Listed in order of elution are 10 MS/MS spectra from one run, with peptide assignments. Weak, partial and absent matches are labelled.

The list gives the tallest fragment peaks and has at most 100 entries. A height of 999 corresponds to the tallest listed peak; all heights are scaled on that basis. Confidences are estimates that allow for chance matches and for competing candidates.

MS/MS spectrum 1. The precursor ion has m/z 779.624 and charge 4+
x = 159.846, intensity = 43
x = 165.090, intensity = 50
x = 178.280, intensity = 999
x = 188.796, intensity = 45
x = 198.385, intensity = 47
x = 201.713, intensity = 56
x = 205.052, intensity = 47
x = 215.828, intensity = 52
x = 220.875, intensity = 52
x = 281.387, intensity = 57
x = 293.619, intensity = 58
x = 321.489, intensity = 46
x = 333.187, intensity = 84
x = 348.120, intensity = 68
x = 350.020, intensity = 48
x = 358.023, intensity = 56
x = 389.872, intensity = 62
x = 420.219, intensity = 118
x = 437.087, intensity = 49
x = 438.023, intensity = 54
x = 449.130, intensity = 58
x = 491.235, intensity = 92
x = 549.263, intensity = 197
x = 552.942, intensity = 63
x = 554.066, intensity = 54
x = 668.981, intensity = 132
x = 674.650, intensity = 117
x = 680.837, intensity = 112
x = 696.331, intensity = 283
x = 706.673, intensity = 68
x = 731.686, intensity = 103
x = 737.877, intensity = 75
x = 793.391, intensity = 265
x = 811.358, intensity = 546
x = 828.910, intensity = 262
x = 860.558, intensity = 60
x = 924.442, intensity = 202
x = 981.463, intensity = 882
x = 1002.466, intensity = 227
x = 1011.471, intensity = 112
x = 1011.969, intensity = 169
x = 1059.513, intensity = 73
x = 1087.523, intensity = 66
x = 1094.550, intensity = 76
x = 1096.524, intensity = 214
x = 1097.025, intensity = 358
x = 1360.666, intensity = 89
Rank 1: LEHAVFINHSPDPQAYDSIGIDFESASR
Confidence in the match: good
Mods: none
Intensity explained: 64%
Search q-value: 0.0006
Order taken from the database: L1-D12, P13-Q14, Y16-S18, A26-R28
Ion assignments: 333.187: y3 +ASR, 420.219: y4 +S, 549.263: y5 +E, 696.331: y6 +F, 811.358: y7 +D, 924.442: y8 +I, 981.463: y9 +G, 491.235: y9++, 1094.550: y10 +I, 1360.666: b12, 680.837: b12++, 793.391: b14++ +PQ, 828.910: b15++ +A, 552.942: b15+++, 1011.471: b18++ +YDS, 674.650: b18+++, 1096.524: b20++ +IG, 1002.466: b18-H2O++, 1087.523: b20-H2O++, 1011.969: b18++ iso1, 1097.025: b20++ iso1

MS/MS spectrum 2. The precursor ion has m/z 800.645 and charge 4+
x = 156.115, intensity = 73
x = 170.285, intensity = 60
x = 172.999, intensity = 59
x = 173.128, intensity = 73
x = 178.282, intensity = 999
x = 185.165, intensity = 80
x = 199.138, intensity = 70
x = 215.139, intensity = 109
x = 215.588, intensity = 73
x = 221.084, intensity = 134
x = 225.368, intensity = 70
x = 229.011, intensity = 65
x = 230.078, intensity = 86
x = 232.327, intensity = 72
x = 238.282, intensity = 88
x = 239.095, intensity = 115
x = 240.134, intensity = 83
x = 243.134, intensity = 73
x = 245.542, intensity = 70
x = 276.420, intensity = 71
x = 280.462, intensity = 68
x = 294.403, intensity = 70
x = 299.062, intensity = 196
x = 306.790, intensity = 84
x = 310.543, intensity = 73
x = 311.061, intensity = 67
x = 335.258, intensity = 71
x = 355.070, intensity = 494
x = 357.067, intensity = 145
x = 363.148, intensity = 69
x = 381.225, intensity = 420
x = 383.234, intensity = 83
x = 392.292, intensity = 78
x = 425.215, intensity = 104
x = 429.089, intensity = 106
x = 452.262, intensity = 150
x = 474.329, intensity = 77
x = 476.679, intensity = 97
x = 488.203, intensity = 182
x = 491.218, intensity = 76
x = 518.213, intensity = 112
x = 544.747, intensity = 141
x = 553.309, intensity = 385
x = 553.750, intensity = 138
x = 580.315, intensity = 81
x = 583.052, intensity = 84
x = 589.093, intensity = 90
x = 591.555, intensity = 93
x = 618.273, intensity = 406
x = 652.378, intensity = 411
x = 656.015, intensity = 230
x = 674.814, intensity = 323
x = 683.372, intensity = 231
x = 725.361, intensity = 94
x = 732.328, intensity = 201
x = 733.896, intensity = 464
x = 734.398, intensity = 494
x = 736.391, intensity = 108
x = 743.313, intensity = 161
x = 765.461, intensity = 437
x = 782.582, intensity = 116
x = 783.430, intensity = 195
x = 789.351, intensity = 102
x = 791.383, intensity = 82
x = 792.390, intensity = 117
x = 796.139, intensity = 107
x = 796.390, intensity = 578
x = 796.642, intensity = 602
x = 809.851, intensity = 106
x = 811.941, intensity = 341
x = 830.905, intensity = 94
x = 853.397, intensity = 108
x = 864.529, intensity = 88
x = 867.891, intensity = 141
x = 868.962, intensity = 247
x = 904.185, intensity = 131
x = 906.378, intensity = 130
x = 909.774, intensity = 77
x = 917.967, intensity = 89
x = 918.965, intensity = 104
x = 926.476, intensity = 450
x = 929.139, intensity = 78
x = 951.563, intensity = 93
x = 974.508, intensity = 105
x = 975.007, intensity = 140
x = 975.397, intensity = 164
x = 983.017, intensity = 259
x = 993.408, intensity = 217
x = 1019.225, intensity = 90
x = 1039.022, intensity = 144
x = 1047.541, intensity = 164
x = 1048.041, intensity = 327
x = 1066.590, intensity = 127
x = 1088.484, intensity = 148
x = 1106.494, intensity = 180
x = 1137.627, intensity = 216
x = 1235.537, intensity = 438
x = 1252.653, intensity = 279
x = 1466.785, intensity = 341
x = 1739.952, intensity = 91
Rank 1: LSHSGSC[+71.0371]YSLELDNGVTLDADSVIVTAPHK
Confidence in the match: good
Ion assignments: 381.225: y3 +PHK, 452.262: y4 +A, 553.309: y5 +T, 652.378: y6 +V, 765.461: y7 +I, 383.234: y7++, 864.529: y8 +V, 951.563: y9 +S, 1066.590: y10 +D, 1137.627: y11 +A, 1252.653: y12 +D, 683.372: y13++ +L, 1466.785: y14 +T, 733.896: y14++, 783.430: y15++ +V, 811.941: y16++ +G, 868.962: y17++ +N, 926.476: y18++ +D, 983.017: y19++ +L, 1047.541: y20++ +E, 736.391: y21+++ +L, 425.215: b4, 743.313: b7 +GSC[+71.0371], 906.378: b8 +Y, 993.408: b9 +S, 1106.494: b10 +L, 553.750: b10++, 1235.537: b11 +E, 618.273: b11++, 674.814: b12++ +L, 732.328: b13++ +D, 789.351: b14++ +N, 917.967: y18-NH3++, 974.508: y19-NH3++, 1039.022: y20-NH3++, 975.397: b9-H2O, 488.203: b9-H2O++, 1088.484: b10-H2O, 544.747: b10-H2O++, 173.128: a2, 796.139: p-H2O++++, 796.390: p-NH3++++, 215.139: int TL, 230.078: int DN, 243.134: int LE, 734.398: y14++ iso1, 796.642: p-NH3++++ iso1, 975.007: y19-NH3++ iso1, 1048.041: y20++ iso1

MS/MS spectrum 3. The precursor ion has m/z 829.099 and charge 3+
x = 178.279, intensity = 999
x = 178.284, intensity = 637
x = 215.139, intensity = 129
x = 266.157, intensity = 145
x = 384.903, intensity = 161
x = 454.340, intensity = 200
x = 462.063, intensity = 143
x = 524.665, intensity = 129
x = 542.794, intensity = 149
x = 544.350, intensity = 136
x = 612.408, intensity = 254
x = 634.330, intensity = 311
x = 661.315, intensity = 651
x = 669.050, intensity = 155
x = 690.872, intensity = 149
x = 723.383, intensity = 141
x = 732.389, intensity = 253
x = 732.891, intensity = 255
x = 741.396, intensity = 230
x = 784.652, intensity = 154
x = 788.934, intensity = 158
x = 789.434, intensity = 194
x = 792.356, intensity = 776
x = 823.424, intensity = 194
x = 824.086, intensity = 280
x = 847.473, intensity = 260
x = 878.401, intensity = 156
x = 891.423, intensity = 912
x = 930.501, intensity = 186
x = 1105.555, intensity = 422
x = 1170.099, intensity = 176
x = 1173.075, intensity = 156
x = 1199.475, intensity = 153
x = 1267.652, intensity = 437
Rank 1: KVIISAPANEEDITIVMGVNEDK
Confidence in the match: good
Mods: none
Intensity explained: 61%
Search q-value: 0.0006
Order taken from the database: K1-I4, S5-A6, P7-D12, G18-D22
Ion assignments: 661.315: y6, 792.356: y7 +M, 891.423: y8 +V, 1105.555: y10 +TI, 454.340: b4, 612.408: b6 +SA, 1267.652: b12, 634.330: b12++, 690.872: b13++ +I, 741.396: b14++ +T, 847.473: b16++ +IV, 1170.099: b22++, 732.389: b14-H2O++, 788.934: b15-H2O++, 823.424: p-NH3+++, 215.139: int IT, 732.891: b14-H2O++ iso1, 789.434: b15-H2O++ iso1

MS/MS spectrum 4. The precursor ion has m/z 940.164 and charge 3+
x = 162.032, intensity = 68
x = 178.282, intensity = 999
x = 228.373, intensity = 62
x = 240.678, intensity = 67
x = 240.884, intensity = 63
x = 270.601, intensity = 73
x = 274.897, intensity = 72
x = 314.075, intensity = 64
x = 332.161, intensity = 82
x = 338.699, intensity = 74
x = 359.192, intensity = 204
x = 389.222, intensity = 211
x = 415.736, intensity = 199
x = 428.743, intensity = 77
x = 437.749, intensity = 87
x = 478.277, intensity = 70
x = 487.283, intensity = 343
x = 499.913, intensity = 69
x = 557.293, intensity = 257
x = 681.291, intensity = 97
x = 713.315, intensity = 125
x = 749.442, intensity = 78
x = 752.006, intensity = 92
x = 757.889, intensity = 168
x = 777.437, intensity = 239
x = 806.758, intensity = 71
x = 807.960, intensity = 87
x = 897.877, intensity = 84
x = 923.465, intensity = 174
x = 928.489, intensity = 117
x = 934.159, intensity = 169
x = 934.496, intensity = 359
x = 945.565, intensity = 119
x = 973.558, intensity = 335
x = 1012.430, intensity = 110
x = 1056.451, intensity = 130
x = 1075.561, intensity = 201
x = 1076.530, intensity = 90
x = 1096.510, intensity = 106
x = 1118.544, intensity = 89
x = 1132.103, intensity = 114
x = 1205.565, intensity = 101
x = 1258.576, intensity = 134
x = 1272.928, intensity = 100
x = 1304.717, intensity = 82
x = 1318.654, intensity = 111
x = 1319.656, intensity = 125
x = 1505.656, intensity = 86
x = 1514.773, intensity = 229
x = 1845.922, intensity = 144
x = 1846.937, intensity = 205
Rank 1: RITAPHTPVPFSPVLEDQYLPTPDK
Confidence in the match: good
Mods: none
Intensity explained: 54%
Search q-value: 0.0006
Order taken from the database: R1-H6, P10-S12, P13-V14, D17-L20, P21-T22, P23-K25
Ion assignments: 359.192: y3 +PDK, 557.293: y5 +PT, 1076.530: y9, 1205.565: y10 +E, 1318.654: y11 +L, 1514.773: y13 +PV, 757.889: y13++, 1845.922: y16 +PFS, 923.465: y16++, 338.699: b6++, 777.437: b7 +T, 389.222: b7++, 437.749: b8++ +P, 973.558: b9 +V, 487.283: b9++, 1304.717: b12 +PFS, 428.743: b8-H2O++, 478.277: b9-H2O++, 749.442: a7, 945.565: a9, 934.159: p-H2O+++, 934.496: p-NH3+++, 332.161: int PFS, 1319.656: y11 iso1, 1846.937: y16 iso1

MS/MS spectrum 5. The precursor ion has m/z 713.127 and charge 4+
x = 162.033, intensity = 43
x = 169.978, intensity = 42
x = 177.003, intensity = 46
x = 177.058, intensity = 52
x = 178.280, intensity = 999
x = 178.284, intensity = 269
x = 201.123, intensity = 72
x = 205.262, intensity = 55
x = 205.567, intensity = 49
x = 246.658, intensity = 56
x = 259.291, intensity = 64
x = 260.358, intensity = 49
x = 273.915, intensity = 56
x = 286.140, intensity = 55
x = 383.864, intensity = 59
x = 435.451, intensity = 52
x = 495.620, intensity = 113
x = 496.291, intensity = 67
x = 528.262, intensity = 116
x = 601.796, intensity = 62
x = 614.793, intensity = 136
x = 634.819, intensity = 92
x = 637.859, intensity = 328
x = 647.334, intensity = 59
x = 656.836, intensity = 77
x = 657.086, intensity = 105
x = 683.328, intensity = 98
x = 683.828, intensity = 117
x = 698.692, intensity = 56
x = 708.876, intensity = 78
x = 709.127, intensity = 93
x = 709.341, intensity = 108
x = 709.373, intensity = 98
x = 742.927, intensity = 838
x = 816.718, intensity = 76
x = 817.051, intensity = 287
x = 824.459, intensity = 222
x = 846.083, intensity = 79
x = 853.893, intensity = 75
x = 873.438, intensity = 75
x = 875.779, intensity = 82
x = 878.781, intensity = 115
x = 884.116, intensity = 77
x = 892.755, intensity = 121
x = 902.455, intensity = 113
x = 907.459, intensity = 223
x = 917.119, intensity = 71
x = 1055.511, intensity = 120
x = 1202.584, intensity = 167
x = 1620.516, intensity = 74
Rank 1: FILHSPSGESFYPLPISGYLSGKPQK
Confidence in the match: tentative
Ion assignments: 637.859: y12++, 742.927: y14++ +PL, 495.620: y14+++, 824.459: y15++ +Y, 1055.511: b10, 528.262: b10++, 1202.584: b11 +F, 601.796: b11++, 683.328: b12++ +Y, 708.876: p-NH3++++, 683.828: b12++ iso1, 709.127: p-NH3++++ iso1, 709.373: p-NH3++++ iso2

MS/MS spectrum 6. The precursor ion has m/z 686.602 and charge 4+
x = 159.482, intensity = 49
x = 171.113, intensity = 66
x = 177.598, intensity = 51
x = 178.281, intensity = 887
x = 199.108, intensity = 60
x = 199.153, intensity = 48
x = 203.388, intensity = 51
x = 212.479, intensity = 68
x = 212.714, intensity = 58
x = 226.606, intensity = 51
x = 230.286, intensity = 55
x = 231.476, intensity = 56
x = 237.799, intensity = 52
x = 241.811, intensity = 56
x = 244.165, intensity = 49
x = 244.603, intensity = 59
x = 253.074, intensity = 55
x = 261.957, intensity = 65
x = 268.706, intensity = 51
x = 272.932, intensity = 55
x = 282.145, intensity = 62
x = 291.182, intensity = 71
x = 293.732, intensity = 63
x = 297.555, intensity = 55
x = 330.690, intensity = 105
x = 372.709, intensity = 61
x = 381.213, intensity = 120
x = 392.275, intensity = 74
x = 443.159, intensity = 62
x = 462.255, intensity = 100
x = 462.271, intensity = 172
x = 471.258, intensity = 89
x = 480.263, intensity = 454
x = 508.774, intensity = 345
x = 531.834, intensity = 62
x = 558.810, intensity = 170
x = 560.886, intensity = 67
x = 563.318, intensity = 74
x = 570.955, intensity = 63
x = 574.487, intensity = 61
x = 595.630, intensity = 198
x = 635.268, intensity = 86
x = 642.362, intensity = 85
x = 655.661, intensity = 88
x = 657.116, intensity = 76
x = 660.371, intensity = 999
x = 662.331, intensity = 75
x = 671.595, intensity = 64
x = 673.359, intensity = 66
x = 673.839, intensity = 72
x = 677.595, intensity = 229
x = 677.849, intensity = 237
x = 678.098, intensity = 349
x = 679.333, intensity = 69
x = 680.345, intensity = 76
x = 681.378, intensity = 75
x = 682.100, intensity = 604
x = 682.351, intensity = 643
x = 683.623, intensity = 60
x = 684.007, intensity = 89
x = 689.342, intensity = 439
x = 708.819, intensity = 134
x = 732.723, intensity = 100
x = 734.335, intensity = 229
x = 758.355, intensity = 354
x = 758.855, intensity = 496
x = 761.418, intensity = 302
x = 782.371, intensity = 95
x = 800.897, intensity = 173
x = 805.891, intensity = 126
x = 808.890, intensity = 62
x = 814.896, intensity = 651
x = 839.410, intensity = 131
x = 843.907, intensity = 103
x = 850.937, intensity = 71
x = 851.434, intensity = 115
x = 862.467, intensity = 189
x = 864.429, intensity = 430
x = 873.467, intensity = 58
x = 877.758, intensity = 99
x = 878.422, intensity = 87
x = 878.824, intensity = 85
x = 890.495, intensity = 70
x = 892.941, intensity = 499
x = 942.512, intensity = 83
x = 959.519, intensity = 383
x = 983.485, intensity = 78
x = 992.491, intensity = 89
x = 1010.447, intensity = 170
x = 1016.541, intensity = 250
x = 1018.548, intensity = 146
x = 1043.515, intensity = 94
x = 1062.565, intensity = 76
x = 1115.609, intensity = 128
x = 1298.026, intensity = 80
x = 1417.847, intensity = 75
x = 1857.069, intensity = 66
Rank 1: KDFEDVFEKYDVIVGPTTPTPAFK
Confidence in the match: firm
Mods: none
Intensity explained: 56%
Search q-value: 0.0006
Order taken from the database: K1-D5, F7-E8, K9-D11, P21-K24
Ion assignments: 462.271: y4, 563.318: y5 +T, 660.371: y6 +P, 330.690: y6++, 761.418: y7 +T, 381.213: y7++, 862.467: y8 +T, 959.519: y9 +P, 480.263: y9++, 1016.541: y10 +G, 508.774: y10++, 1115.609: y11 +V, 635.268: b5, 734.335: b6 +V, 1010.447: b8 +FE, 708.819: b11++ +KYD, 758.355: b12++ +V, 814.896: b13++ +I, 864.429: b14++ +V, 892.941: b15++ +G, 595.630: b15+++, 642.362: y6-H2O, 471.258: y9-H2O++, 805.891: b13-H2O++, 983.485: b17-NH3++, 682.100: p-H2O++++, 682.351: p-NH3++++, 171.113: int PT-CO, 199.108: int PT, 758.855: b12++ iso1

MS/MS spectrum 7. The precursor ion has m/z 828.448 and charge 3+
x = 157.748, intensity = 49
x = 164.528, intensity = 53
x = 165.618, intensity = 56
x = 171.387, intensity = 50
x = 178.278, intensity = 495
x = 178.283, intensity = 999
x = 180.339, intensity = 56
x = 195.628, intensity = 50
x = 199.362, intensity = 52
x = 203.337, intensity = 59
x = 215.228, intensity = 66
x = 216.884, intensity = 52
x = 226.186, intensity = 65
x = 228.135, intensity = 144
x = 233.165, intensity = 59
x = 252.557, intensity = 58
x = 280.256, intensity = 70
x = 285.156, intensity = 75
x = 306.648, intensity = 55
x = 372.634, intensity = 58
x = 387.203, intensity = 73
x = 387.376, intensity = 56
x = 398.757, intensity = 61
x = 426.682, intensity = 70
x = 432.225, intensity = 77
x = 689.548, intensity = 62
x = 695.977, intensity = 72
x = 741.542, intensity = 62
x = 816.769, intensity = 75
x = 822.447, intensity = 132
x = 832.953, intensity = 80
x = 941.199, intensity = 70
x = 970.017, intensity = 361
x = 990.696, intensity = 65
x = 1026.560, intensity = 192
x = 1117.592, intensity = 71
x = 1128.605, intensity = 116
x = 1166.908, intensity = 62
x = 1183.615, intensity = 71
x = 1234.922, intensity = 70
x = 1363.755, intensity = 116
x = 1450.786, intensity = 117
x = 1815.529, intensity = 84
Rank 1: LNGFIFQNVSLSENGAASVFIKK
Confidence in the match: good
Mods: none
Intensity explained: 27%
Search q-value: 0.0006
Order taken from the database: L1-N2, F6-V9, L11-K23
Ion assignments: 1363.755: y13, 1450.786: y14 +S, 970.017: y18++, 1026.560: y19++ +I, 1128.605: y21++ +GF, 228.135: b2 +LN, 285.156: b3 +G, 432.225: b4 +F, 822.447: p-H2O+++

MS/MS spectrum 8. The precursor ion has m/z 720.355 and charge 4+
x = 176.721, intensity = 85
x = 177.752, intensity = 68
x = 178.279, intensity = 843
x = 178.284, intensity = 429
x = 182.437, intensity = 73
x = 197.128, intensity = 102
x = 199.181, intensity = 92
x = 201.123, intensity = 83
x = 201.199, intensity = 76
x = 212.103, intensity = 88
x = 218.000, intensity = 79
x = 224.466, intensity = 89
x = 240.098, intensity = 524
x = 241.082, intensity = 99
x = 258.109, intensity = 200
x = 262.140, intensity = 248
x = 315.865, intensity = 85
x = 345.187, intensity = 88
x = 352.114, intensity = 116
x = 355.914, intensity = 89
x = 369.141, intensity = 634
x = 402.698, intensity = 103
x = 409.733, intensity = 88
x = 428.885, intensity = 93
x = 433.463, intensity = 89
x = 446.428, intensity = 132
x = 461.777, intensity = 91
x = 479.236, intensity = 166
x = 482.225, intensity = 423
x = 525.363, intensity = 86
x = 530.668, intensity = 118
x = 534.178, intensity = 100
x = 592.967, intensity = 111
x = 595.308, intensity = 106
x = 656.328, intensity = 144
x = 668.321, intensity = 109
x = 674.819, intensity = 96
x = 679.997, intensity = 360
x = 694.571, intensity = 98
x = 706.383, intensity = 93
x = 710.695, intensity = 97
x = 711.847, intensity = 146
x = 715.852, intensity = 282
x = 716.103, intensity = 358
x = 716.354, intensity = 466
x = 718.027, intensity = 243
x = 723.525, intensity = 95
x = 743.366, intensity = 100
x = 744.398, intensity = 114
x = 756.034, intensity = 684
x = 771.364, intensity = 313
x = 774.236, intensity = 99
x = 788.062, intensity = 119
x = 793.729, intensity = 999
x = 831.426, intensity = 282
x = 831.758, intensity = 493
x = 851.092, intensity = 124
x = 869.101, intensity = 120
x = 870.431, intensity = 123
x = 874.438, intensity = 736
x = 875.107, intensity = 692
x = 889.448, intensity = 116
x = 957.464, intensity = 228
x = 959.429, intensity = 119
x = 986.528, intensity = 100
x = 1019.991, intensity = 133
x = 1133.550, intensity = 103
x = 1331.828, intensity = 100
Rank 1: EQEIIDIFDKYDLEAVSVGHVTDDK
Confidence in the match: good
Mods: none
Intensity explained: 55%
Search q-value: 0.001
Order taken from the database: E1-Q2, D6-I7, F8-V16, G19-D23, D24-K25
Ion assignments: 262.140: y2 +DK, 771.364: y7, 870.431: y8 +V, 957.464: y9 +S, 479.236: y9++, 679.997: y18+++, 1133.550: y20++ +DI, 756.034: y20+++, 793.729: y21+++ +I, 831.426: y22+++ +I, 874.438: y23+++ +E, 258.109: b2 +EQ, 240.098: b2-H2O, 241.082: b2-NH3, 369.141: b3-H2O, 482.225: b4-H2O, 595.308: b5-H2O, 715.852: p-H2O++++, 716.103: p-NH3++++, 201.123: int VT, 716.354: p-NH3++++ iso1, 831.758: y22+++ iso1

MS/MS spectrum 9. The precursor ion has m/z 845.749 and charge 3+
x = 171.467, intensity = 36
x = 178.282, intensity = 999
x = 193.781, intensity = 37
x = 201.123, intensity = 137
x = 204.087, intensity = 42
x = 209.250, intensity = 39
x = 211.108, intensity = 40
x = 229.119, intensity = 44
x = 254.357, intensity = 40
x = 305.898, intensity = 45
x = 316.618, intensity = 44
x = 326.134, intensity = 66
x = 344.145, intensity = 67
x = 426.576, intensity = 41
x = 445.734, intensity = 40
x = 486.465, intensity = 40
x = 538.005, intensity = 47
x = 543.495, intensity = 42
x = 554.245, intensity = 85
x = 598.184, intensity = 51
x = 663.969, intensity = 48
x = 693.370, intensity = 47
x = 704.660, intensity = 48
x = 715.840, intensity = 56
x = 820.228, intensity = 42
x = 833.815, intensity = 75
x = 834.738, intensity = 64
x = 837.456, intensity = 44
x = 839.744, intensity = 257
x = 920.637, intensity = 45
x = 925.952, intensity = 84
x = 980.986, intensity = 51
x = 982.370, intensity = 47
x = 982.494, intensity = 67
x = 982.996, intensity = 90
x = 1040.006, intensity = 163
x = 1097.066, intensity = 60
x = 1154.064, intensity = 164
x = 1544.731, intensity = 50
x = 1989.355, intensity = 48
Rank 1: EVDLDLNFGHAYDVQHIFQFK
Confidence in the match: good
Mods: none
Intensity explained: 36%
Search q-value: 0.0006
Order taken from the database: E1-V2, N7-K21
Ion assignments: 925.952: y15++, 982.494: y16++ +L, 1040.006: y17++ +D, 1154.064: y19++ +DL, 229.119: b2 +EV, 344.145: b3 +D, 211.108: b2-H2O, 326.134: b3-H2O, 554.245: b5-H2O, 201.123: a2, 839.744: p-H2O+++, 982.996: y16++ iso1

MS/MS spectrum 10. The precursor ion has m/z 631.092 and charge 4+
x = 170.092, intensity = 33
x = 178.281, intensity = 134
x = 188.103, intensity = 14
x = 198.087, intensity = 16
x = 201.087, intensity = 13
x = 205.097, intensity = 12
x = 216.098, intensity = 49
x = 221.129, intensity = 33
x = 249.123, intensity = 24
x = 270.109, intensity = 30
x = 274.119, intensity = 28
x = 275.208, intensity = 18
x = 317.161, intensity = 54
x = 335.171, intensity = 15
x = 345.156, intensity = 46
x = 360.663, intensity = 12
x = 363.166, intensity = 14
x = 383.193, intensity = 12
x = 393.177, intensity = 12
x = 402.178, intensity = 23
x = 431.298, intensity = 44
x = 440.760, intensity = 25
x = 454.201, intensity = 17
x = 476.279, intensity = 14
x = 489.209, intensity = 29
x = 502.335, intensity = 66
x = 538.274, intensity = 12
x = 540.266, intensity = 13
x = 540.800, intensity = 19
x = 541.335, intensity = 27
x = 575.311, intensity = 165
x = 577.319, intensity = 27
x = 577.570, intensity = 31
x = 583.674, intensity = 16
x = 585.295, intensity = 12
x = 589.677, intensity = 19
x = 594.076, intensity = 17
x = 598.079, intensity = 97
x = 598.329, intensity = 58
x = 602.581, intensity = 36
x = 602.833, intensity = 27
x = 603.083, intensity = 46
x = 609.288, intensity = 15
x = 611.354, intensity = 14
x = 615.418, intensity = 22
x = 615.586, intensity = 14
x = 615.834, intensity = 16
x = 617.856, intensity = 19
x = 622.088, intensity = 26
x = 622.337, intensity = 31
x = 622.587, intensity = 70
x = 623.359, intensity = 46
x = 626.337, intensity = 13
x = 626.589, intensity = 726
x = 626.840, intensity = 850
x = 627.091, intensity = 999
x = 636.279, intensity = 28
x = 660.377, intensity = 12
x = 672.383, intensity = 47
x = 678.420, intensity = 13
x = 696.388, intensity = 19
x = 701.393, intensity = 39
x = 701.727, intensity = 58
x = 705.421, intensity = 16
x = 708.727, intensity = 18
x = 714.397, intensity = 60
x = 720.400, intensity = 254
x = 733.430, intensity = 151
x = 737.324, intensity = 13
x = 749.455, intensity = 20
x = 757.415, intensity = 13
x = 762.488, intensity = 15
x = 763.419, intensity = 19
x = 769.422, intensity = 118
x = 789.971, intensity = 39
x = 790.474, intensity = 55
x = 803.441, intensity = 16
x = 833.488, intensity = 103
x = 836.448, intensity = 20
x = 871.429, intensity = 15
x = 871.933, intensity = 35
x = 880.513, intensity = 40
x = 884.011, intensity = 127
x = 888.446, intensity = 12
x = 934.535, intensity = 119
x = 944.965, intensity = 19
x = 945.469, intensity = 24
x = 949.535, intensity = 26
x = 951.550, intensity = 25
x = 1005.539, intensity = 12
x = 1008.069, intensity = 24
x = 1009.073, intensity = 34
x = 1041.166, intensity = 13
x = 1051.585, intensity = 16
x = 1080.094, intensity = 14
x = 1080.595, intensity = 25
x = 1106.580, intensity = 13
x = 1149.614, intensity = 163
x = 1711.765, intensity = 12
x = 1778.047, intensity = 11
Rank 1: GGTFGSFTTSIGLRVYDFLAGVKK
Confidence in the match: firm
Mods: none
Intensity explained: 73%
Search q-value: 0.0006
Order taken from the database: G12-D17, G21-V22
Ion assignments: 275.208: y2 +KK, 431.298: y4 +GV, 502.335: y5 +A, 615.418: y6 +L, 762.488: y7 +F, 733.430: y13++, 789.971: y14++ +I, 833.488: y15++ +S, 884.011: y16++ +T, 589.677: y16+++, 934.535: y17++ +T, 623.359: y17+++, 1008.069: y18++ +F, 672.383: y18+++, 1051.585: y19++ +S, 701.393: y19+++, 1080.094: y20++ +G, 720.400: y20+++, 769.422: y21+++ +F, 577.319: y21++++, 602.581: y22++++ +T, 216.098: b3 +GGT, 363.166: b4 +F, 198.087: b3-H2O, 345.156: b4-H2O, 402.178: b5-H2O, 489.209: b6-H2O, 636.279: b7-H2O, 737.324: b8-H2O, 871.429: b17-H2O++, 944.965: b18-H2O++, 188.103: a3, 335.171: a4, 626.589: p-H2O++++, 626.840: p-NH3++++, 205.097: int FG, 221.129: int TF-CO, 249.123: int TF, 393.177: int TFGS, 577.570: y21++++ iso1, 602.833: y22++++ iso1, 603.083: y22++++ iso2, 627.091: p-NH3++++ iso1, 701.727: y19+++ iso1, 790.474: y14++ iso1, 945.469: b18-H2O++ iso1, 1080.595: y20++ iso1

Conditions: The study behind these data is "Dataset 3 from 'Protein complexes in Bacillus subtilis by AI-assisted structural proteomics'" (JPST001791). organism=Bacillus subtilis subsp. subtilis str. 168. Cells crosslinked in suspension with DSSO, lysed; soluble proteome fractionated by protein SEC into pools; tryptic digestion; crosslinked peptides enriched by SCX and separated by peptide SEC; Orbitrap Fusion Lumos or Q Exactive HF LC-MS/MS. Conditions of this sample: strain: 168; material: cells, soluble proteome; treatment: in-cell crosslinking with DSSO; extract: crosslinked peptides enriched by cation exchange and size exclusion chromatography. For digestion, trypsin was used. For these measurements the instrument was Orbitrap Fusion Lumos.